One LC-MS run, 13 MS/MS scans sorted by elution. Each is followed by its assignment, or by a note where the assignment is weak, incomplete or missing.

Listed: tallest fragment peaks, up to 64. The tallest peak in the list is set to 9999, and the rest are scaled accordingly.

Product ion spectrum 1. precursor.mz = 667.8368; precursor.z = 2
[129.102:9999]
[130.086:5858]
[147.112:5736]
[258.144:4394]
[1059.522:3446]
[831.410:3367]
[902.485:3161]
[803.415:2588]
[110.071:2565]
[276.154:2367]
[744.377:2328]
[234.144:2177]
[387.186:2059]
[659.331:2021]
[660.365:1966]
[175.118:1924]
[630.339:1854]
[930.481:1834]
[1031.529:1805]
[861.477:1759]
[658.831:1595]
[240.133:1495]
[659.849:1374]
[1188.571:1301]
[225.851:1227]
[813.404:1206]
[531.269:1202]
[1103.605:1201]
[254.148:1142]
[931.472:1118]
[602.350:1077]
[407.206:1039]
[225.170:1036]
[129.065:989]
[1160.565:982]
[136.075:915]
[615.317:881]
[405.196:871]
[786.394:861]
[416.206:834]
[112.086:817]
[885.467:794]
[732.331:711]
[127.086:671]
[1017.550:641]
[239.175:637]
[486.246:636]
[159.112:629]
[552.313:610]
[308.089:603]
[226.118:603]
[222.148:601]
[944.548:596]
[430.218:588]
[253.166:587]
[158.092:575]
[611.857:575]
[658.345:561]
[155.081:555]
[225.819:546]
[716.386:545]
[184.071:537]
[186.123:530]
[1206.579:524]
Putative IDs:
1. RLC(cam)TVNSVEEK 0.99
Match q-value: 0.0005; Precursor neutral mass: 1333.659 Da; Cleavage: one end was not made by the enzyme
Peak labels: 112.086 is R-NH3 immonium | 129.102 is y1-H2O | 130.086 is y1-NH3 | 147.112 is y1 | 253.166 is b2-NH3 | 258.144 is y2-H2O | 276.154 is y2 | 387.186 is y3-H2O | 405.196 is y3 | 407.206 is b7-H2O++ | 416.206 is b7++ | 430.218 is b3 | 531.269 is b4 | 630.339 is b5 | 658.831 is precursor-H2O++ | 659.331 is precursor-NH3++ | 716.386 is a6 | 744.377 is b6 | 786.394 is y7-H2O | 803.415 is a7 | 813.404 is b7-H2O | 831.410 is b7 | 902.485 is a8 | 930.481 is b8 | 1031.529 is a9 | 1059.522 is b9 | 1160.565 is y10-H2O | 1188.571 is b10

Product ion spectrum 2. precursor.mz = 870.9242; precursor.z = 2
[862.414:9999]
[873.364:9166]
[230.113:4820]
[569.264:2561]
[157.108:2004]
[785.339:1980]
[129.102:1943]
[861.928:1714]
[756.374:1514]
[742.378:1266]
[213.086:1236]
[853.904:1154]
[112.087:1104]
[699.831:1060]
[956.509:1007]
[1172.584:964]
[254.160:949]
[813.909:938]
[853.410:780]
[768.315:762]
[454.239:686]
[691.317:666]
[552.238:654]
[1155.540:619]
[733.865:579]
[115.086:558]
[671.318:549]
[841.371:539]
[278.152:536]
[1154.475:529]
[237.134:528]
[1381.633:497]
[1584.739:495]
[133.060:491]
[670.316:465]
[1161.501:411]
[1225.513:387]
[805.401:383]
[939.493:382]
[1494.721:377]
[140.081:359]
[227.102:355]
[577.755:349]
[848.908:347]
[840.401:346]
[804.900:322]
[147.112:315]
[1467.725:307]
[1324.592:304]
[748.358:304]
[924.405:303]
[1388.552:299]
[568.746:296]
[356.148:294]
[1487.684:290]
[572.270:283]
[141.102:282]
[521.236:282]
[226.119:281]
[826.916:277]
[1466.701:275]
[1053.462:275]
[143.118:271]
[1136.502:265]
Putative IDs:
1. RPAEDTDRETVAGIPN 0.99
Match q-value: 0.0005; Precursor neutral mass: 1739.834 Da; Cleavage: one end was not made by the enzyme
Peak labels: 112.087 is R-NH3 immonium | 133.060 is y1 | 213.086 is y2-NH3 | 230.113 is y2 | 237.134 is b2-NH3 | 254.160 is b2 | 454.239 is b4 | 552.238 is b5-NH3 | 569.264 is b5 | 577.755 is b10-NH3++ | 670.316 is b6 | 671.318 is b12++ | 691.317 is b13-NH3++ | 699.831 is b13++ | 756.374 is b14++ | 768.315 is b7-NH3 | 785.339 is b7 | 804.900 is b15++ | 805.401 is b15++ M+1 | 861.928 is precursor-H2O++ | 862.414 is precursor-NH3++ | 924.405 is b8-NH3 | 939.493 is y9-NH3 | 956.509 is y9 | 1053.462 is b9-NH3 | 1172.584 is y11 | 1324.592 is b12-NH3 | 1381.633 is b13-NH3 | 1487.684 is y14 | 1494.721 is b14-NH3 | 1584.739 is y15

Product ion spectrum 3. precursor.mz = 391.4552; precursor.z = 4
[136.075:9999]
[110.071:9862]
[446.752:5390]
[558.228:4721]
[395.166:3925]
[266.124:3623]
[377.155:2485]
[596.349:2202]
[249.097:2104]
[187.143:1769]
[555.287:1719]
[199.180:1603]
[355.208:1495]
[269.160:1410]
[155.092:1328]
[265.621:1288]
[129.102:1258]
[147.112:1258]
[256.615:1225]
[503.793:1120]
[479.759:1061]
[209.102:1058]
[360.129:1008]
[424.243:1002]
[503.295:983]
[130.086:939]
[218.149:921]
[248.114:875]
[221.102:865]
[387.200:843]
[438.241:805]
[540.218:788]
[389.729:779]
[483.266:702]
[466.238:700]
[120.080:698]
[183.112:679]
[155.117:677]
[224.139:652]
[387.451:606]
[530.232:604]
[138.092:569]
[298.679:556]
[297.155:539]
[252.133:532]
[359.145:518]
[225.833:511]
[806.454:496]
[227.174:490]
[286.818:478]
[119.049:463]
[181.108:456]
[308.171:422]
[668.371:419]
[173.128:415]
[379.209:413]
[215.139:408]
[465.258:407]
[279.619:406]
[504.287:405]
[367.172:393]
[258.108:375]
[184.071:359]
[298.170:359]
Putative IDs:
1. HQEYLNS(-h2o)ILQHAK 0.85
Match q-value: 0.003; Precursor neutral mass: 1561.792 Da
Peak labels: 110.071 is H immonium | 129.102 is y1-H2O | 130.086 is y1-NH3 | 136.075 is Y immonium | 147.112 is y1 | 155.117 is internal-S(-h2o)I-CO | 181.108 is internal-HA-CO | 183.112 is internal-S(-h2o)I | 184.071 is internal-NS(-h2o) | 199.180 is internal-IL-CO | 209.102 is internal-HA | 218.149 is y2 | 227.174 is internal-IL | 248.114 is b2-H2O | 249.097 is b2-NH3 | 258.108 is internal-QE | 266.124 is b2 | 279.619 is b4++ | 297.155 is internal-LNS(-h2o) | 298.170 is y8+++ | 298.679 is y5++ | 355.208 is y3 | 367.172 is a3 | 377.155 is b3-H2O | 379.209 is internal-LQH | 387.200 is precursor-NH3++++ | 387.451 is precursor-NH3++++ M+1 | 389.729 is y7++ | 395.166 is b3 | 438.241 is y8-NH3++ | 446.752 is y8++ | 465.258 is y4-H2O | 466.238 is y4-NH3 | 483.266 is y4 | 503.295 is y9++ | 503.793 is y9++ M+1 | 530.232 is a4 | 540.218 is b4-H2O | 558.228 is b4 | 596.349 is y5

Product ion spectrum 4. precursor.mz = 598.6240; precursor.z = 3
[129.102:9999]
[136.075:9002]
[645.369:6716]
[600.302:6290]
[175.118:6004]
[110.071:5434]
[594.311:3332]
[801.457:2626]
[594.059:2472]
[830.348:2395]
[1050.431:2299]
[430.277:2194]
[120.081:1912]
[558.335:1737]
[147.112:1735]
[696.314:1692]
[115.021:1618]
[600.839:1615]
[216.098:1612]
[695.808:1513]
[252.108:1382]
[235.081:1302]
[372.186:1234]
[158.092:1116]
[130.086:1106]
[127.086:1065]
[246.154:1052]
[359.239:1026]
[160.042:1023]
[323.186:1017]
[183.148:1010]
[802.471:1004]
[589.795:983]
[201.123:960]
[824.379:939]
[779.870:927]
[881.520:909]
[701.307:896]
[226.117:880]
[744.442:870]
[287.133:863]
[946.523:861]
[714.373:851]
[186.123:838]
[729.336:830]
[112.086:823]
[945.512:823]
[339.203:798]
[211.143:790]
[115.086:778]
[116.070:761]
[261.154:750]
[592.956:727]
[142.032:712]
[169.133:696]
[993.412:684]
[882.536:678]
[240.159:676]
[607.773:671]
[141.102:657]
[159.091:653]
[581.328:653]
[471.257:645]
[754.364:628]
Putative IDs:
1. KQDVDDEYGVSQALAR 0.99
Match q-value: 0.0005; Precursor neutral mass: 1792.850 Da; Cleavage: one end was not made by the enzyme
Peak labels: 112.086 is R-NH3 immonium | 120.081 is b2-H2O++ | 136.075 is Y immonium | 158.092 is y1-NH3 | 175.118 is y1 | 216.098 is internal-SQ | 246.154 is y2 | 287.133 is internal-SQA | 323.186 is y6++ | 359.239 is y3 | 372.186 is b3 | 430.277 is y4 | 471.257 is b4 | 558.335 is y5 | 592.956 is precursor-NH3+++ | 645.369 is y6 | 701.307 is b6 | 744.442 is y7 | 801.457 is y8 | 824.379 is y15-H2O++ | 830.348 is b7 | 993.412 is b8 | 1050.431 is b9

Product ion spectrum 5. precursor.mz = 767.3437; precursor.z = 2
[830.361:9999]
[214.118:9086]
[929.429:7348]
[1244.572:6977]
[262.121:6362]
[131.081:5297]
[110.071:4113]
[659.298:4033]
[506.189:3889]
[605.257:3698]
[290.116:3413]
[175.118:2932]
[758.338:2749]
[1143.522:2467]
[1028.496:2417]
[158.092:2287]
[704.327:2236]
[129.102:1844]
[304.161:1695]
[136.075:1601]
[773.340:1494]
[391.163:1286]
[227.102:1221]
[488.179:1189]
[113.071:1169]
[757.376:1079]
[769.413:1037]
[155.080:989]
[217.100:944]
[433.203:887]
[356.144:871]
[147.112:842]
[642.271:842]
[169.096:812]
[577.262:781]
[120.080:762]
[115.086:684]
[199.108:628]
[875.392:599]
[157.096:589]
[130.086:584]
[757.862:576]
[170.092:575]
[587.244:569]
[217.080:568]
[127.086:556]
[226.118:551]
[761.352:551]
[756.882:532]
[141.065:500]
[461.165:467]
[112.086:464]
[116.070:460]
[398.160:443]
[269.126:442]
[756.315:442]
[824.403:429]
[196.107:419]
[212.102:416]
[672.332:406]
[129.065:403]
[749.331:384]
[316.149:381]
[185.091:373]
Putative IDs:
1. (cam)-TMTDVVGNPEEER 0.60
2. TM(cam)TDVVGNPEEER 0.10
Precursor neutral mass: 1532.673 Da
Peak labels (best match): 112.086 is R-NH3 immonium | 129.102 is internal-VG-CO | 131.081 is a1 | 157.096 is internal-VG | 158.092 is y1-NH3 | 175.118 is y1 | 199.108 is internal-PE-CO | 212.102 is internal-NP | 217.080 is internal-TD | 227.102 is internal-PE | 262.121 is a2 | 290.116 is b2 | 304.161 is y2 | 316.149 is internal-TDV | 356.144 is internal-PEE | 391.163 is b3 | 433.203 is y3 | 488.179 is b4-H2O | 506.189 is b4 | 577.262 is a5 | 587.244 is b5-H2O | 605.257 is b5 | 642.271 is y5-NH3 | 659.298 is y5 | 704.327 is b6 | 756.315 is y6-NH3 | 758.338 is precursor-H2O++ | 761.352 is b7 | 773.340 is y6 | 830.361 is y7 | 875.392 is b8 | 929.429 is y8 | 1028.496 is y9 | 1143.522 is y10 | 1244.572 is y11

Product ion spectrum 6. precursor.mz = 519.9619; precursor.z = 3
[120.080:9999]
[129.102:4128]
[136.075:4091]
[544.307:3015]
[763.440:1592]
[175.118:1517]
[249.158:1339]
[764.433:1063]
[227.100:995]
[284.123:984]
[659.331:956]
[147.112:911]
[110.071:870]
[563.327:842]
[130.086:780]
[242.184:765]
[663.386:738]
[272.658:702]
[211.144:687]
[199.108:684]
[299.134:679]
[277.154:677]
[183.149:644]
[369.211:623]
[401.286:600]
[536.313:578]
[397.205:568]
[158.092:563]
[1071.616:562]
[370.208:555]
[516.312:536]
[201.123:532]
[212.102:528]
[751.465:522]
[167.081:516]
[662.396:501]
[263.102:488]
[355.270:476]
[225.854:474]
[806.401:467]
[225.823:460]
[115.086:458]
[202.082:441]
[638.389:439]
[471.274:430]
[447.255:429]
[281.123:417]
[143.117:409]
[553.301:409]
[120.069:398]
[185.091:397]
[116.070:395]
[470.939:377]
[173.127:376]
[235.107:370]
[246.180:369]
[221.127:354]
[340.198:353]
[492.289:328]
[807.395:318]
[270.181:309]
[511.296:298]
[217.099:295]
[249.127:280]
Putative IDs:
1. FPNKPPLTFDIIR 0.90
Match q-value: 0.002; Precursor neutral mass: 1556.864 Da; Cleavage: one end was not made by the enzyme
Peak labels: 120.080 is F immonium | 158.092 is y1-NH3 | 175.118 is y1 | 340.198 is internal-PNK | 401.286 is y3 | 470.939 is y12+++ | 471.274 is y12+++ M+1 | 516.312 is y4 | 536.313 is y9++ | 663.386 is y5 | 764.433 is y6 | 1071.616 is y9
Likely interfering peptide: LKIPEGLFDPSNVK, 3+, precursor 519.63. Ions: 147.112 is y1 | 242.184 is b2 | 246.180 is y2 | 355.270 is b3 | 447.255 is y4 | 544.307 is y5 | 638.389 is b6 | 659.331 is y6 | 751.465 is b7 | 806.401 is y7

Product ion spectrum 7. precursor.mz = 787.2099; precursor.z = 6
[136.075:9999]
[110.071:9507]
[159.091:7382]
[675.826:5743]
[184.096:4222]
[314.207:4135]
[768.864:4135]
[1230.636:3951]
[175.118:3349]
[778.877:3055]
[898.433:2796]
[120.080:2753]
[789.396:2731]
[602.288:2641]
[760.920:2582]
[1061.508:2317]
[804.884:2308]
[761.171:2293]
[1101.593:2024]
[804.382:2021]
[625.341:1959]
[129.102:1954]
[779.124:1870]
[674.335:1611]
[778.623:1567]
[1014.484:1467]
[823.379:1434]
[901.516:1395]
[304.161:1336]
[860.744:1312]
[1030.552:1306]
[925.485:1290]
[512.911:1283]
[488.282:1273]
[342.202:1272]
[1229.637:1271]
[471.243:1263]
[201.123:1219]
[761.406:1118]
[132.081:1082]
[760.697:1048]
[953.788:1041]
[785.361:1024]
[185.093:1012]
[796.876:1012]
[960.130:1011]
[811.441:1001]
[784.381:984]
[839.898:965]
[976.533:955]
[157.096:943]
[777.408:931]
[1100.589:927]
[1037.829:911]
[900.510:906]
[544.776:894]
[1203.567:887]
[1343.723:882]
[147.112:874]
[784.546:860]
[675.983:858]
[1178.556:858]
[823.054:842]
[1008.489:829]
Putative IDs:
1. (carb)-GEQTKNPDLHEDNVTEQTHHIIIPSYAAWFDYNSVHAIER 0.25
2. GEQTK(carb)NPDLHEDNVTEQTHHIIIPSYAAWFDYNSVHAIER 0.10
Precursor neutral mass: 4717.216 Da
Peak labels (best match): 110.071 is H immonium | 120.080 is F immonium | 136.075 is Y immonium | 157.096 is internal-PS-CO | 159.091 is W immonium | 175.118 is y1 | 185.093 is internal-PS | 201.123 is internal-VT | 304.161 is y2 | 488.282 is y4 | 512.911 is y12+++ | 544.776 is y9++ | 602.288 is y10++ | 625.341 is y5 | 675.826 is y11++ | 675.983 is y17+++ | 768.864 is y12++ | 804.382 is y13++ | 804.884 is y13++ M+1 | 811.441 is y7 | 839.898 is y14++ | 860.744 is b22+++ | 898.433 is b23+++ | 925.485 is y8 | 1037.829 is b27+++ | 1061.508 is b28+++ | 1203.567 is y10

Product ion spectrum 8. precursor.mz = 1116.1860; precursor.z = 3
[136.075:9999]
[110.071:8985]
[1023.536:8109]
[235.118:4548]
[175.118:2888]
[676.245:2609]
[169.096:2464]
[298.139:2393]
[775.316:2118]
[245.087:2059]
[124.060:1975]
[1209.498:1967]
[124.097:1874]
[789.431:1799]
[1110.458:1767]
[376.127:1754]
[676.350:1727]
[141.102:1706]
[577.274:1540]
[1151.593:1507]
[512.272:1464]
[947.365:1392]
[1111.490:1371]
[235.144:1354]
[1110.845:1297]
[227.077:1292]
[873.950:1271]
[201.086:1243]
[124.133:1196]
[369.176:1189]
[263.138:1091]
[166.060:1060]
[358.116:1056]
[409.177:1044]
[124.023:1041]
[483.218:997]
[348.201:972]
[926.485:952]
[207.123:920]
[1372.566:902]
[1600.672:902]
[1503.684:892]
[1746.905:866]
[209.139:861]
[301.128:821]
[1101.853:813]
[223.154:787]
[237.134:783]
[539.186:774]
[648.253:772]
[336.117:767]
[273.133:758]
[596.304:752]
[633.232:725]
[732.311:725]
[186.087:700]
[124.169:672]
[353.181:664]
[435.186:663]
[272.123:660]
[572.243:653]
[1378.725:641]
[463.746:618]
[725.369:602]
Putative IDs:
1. (carb)-NSMYHVGDYVYVEPAEANLQPHIVC(cam)IER 0.85
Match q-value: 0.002; Precursor neutral mass: 3345.536 Da
Peak labels: 110.071 is H immonium | 136.075 is Y immonium | 141.102 is internal-PA-CO | 169.096 is internal-PA | 175.118 is y1 | 186.087 is internal-AN | 201.086 is internal-AE | 207.123 is internal-PH-CO | 209.139 is internal-HV-CO | 227.077 is b2-H2O | 235.118 is internal-PH | 235.144 is internal-YV-CO | 237.134 is internal-HV | 245.087 is b2 | 263.138 is internal-YV | 272.123 is internal-VGD | 273.133 is internal-YH-CO | 298.139 is internal-EPA | 301.128 is internal-YH | 336.117 is internal-GDY | 348.201 is internal-PHI | 358.116 is b3-H2O | 369.176 is internal-PAEA | 376.127 is b3 | 435.186 is internal-VGDY | 463.746 is y7++ | 483.218 is internal-PAEAN | 512.272 is y8++ | 539.186 is b4 | 577.274 is y4 | 596.304 is internal-PAEANL | 648.253 is a5 | 676.245 is b5 | 676.350 is y5 | 775.316 is b6 | 789.431 is y6 | 873.950 is y15++ | 926.485 is y7 | 947.365 is b8 | 1023.536 is y8 | 1151.593 is y9 | 1209.498 is b10 | 1372.566 is b11 | 1378.725 is y11 | 1600.672 is b13 | 1746.905 is y15

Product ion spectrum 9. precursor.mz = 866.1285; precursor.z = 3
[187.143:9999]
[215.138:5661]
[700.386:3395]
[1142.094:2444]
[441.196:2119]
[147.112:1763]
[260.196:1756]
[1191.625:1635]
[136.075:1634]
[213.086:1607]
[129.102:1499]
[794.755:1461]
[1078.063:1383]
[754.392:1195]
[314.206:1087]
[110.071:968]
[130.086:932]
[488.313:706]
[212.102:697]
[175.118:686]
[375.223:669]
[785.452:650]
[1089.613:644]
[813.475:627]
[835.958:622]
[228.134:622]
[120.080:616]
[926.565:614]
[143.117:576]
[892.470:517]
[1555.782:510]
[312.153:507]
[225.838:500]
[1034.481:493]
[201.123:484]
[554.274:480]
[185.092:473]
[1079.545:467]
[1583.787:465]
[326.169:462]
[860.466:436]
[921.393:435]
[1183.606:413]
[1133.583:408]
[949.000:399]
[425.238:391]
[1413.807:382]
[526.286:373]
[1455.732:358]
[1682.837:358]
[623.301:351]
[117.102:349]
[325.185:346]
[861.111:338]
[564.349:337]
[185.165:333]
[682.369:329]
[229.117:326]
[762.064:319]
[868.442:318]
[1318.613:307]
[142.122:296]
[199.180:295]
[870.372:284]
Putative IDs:
1. TLVQN(-nh3)NC(cam)LTRPNIYLIPDIDLK 0.35
2. TLVQNN(-nh3)C(cam)LTRPNIYLIPDIDLK 0.35
Precursor neutral mass: 2595.364 Da
Peak labels (best match): 129.102 is y1-H2O | 130.086 is y1-NH3 | 136.075 is Y immonium | 147.112 is y1 | 185.092 is internal-PD-CO | 187.143 is a2 | 201.123 is internal-DI-CO | 212.102 is internal-PN | 213.086 is internal-PD | 215.138 is b2 | 228.134 is internal-VQ | 229.117 is internal-DI | 260.196 is y2 | 314.206 is b3 | 325.185 is internal-PNI | 326.169 is internal-IPD | 375.223 is y3 | 425.238 is b4-NH3 | 441.196 is internal-PDID | 488.313 is y4 | 682.369 is y6-H2O | 700.386 is y6 | 754.392 is b13++ | 785.452 is y13++ | 794.755 is y20+++ | 813.475 is y7 | 860.466 is precursor-NH3+++ | 892.470 is b15++ | 926.565 is y8 | 949.000 is b16++ | 1078.063 is y18++ | 1089.613 is y9 | 1133.583 is y19-NH3++ | 1142.094 is y19++ | 1191.625 is y20++ | 1413.807 is y12

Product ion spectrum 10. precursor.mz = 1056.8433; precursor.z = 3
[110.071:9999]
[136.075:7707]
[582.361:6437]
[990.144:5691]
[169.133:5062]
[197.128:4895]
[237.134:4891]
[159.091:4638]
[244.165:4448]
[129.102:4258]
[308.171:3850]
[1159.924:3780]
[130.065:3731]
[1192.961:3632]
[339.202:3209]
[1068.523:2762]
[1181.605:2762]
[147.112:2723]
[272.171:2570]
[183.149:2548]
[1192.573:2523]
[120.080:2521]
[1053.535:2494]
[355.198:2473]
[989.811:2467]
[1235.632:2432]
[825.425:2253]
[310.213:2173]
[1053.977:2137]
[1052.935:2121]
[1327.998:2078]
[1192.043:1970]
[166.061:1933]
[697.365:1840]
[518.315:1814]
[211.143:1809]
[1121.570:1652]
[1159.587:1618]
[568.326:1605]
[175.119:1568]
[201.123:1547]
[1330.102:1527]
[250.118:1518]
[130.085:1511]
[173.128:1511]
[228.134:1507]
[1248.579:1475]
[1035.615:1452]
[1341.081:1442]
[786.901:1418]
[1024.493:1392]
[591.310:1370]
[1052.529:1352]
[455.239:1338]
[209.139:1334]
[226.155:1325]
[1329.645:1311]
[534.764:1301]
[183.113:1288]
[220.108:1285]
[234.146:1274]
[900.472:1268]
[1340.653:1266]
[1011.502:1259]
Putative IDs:
1. VTPVLYLN(deam)YGPYSSYAPHYDSTFANISK 0.30
2. VTPVLYLNYGPYSSYAPHYDSTFAN(deam)ISK 0.20
Precursor neutral mass: 3167.508 Da
Peak labels (best match): 110.071 is H immonium | 120.080 is F immonium | 129.102 is y1-H2O | 130.085 is y1-NH3 | 136.075 is Y immonium | 147.112 is y1 | 173.128 is a2 | 183.113 is b2-H2O | 201.123 is b2 | 234.146 is y2 | 310.213 is internal-PVL | 990.144 is y26+++ | 1024.493 is y18++ | 1121.570 is b10 | 1192.043 is y21++ | 1248.579 is y22++ | 1330.102 is y23++

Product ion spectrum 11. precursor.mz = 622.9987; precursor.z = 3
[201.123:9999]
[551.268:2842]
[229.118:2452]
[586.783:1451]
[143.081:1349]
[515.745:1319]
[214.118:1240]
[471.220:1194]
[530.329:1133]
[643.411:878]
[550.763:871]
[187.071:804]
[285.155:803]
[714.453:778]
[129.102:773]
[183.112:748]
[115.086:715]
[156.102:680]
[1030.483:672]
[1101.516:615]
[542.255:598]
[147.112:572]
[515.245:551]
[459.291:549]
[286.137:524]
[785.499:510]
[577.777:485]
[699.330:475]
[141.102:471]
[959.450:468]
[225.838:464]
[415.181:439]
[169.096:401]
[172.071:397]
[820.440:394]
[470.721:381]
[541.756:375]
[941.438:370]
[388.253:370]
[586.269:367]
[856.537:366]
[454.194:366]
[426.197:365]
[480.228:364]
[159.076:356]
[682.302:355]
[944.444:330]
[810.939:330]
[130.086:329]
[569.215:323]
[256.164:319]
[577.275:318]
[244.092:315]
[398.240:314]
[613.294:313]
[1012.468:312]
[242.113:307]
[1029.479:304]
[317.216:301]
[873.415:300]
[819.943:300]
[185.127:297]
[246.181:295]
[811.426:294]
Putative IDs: none found
Precursor neutral mass: 1865.974 Da

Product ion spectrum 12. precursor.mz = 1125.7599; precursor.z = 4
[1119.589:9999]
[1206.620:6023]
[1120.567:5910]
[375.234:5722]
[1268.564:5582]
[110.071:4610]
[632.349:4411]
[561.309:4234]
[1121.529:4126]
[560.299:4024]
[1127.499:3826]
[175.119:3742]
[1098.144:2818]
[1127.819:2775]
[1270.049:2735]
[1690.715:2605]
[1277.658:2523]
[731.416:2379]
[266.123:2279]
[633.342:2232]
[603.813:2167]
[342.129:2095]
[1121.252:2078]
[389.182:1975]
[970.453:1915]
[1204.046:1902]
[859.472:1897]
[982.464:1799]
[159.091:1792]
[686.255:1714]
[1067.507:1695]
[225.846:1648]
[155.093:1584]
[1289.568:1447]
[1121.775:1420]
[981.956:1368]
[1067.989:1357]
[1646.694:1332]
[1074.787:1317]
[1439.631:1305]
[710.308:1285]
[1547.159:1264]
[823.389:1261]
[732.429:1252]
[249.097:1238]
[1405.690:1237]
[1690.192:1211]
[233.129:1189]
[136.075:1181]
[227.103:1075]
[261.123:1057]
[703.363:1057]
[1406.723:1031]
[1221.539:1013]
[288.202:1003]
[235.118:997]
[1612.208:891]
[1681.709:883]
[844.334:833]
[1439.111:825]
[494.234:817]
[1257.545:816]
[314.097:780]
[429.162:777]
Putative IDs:
1. HQLDTDLFPHLGLDWSEESGEEPEDSEQASPYQVAWSIR at M+2 0.98
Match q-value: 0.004; Precursor neutral mass: 4499.010 Da (M+2 peak)
Peak labels: 110.071 is H immonium | 136.075 is Y immonium | 159.091 is W immonium | 175.119 is y1 | 227.103 is internal-EP | 233.129 is internal-PY-CO | 235.118 is internal-PH | 249.097 is b2-NH3 | 261.123 is internal-PY | 266.123 is b2 | 288.202 is y2 | 342.129 is internal-PED | 375.234 is y3 | 389.182 is internal-PYQ | 429.162 is internal-PEDS | 494.234 is b4 | 560.299 is y9++ | 561.309 is y4 | 603.813 is y10++ | 632.349 is y5 | 703.363 is y12++ | 710.308 is b6 | 731.416 is y6 | 823.389 is b7 | 859.472 is y7 | 970.453 is b8 | 981.956 is y17++ | 982.464 is y17++ M+1 | 1067.507 is b9 | 1098.144 is b29+++ | 1119.589 is y9 | 1204.046 is b21++ | 1206.620 is y10 | 1268.564 is b22++ | 1277.658 is y11 | 1289.568 is b34+++ | 1439.111 is b25++ | 1439.631 is y25-H2O++ | 1547.159 is b27++ | 1646.694 is b29++ | 1681.709 is b30-NH3++

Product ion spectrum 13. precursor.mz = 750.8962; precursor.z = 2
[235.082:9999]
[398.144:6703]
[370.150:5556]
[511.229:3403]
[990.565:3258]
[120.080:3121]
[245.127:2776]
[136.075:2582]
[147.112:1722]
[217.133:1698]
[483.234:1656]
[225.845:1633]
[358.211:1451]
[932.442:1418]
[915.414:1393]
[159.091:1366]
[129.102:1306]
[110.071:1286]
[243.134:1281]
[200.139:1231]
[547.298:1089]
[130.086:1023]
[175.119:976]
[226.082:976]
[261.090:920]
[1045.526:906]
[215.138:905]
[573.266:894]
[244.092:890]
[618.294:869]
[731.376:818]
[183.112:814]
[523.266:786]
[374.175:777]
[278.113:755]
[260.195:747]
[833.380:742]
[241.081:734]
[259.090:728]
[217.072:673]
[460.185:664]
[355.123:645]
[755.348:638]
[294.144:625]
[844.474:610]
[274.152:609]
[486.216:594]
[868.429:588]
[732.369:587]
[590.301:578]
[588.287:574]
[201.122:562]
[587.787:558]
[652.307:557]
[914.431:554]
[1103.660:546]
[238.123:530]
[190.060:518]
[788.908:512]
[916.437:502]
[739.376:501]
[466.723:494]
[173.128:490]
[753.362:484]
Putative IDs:
1. HN(-nh3)YLPFIMELLK 0.75
Precursor neutral mass: 1499.778 Da
Peak labels: 110.071 is H immonium | 120.080 is F immonium | 129.102 is y1-H2O | 130.086 is y1-NH3 | 136.075 is Y immonium | 147.112 is y1 | 215.138 is internal-EL-CO | 217.072 is b2-H2O | 217.133 is internal-PF-CO | 235.082 is b2 | 243.134 is internal-EL | 245.127 is internal-PF | 260.195 is y2 | 261.090 is internal-ME | 358.211 is internal-LPF | 370.150 is a3 | 374.175 is internal-IME | 398.144 is b3 | 483.234 is a4 | 511.229 is b4 | 618.294 is internal-PFIME | 731.376 is internal-PFIMEL | 755.348 is b6 | 868.429 is b7 | 990.565 is y8

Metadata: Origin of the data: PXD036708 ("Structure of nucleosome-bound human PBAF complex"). Sample: Homo sapiens. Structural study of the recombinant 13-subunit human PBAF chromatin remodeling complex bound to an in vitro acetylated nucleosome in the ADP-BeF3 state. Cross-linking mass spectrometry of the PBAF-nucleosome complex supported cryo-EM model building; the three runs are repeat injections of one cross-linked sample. Sample details: strain: Expi293F; material: purified recombinant PBAF complex bound to acetylated nucleosome; treatment: DSS cross-linking with ADP-BeF3. Protease for the digest: trypsin. Spectra were recorded on Q Exactive using HCD fragmentation.